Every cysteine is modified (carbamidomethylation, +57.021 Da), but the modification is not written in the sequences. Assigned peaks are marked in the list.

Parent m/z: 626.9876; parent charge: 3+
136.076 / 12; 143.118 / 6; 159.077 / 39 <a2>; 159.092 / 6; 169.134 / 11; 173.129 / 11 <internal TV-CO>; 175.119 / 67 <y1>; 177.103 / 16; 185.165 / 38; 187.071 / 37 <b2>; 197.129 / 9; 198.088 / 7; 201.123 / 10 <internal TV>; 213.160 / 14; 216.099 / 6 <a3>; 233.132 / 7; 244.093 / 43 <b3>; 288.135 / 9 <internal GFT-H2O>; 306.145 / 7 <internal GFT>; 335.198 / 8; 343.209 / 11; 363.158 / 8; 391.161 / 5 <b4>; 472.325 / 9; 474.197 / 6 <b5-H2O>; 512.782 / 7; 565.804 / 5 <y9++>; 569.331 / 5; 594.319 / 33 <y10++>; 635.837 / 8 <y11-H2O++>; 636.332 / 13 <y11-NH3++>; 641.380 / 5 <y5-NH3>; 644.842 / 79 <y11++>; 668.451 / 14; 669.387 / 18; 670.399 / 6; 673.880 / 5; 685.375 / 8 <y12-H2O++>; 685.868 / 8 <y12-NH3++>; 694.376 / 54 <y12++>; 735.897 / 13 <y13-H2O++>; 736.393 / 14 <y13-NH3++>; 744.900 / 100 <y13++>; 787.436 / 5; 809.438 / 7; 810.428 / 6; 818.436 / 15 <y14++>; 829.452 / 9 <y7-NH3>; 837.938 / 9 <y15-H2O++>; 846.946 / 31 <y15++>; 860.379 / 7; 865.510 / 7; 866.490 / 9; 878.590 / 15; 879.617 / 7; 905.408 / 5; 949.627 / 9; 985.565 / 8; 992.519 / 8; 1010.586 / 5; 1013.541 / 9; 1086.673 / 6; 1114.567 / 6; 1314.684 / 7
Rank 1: DAGFTVTGFHSTVRIDR
Probability: 99%
PTMs: none | Calculated monoisotopic mass: 1877.9384 Da | Precursor error: +1.4 ppm | Observed mass: 1877.941 Da | Order not shown by the fragments: D1-A2, F9-D16

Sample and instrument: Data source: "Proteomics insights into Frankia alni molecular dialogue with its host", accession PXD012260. The specimen is from Frankia alni ACN14a. For digestion, trypsin was used. Instrument used: Q Exactive.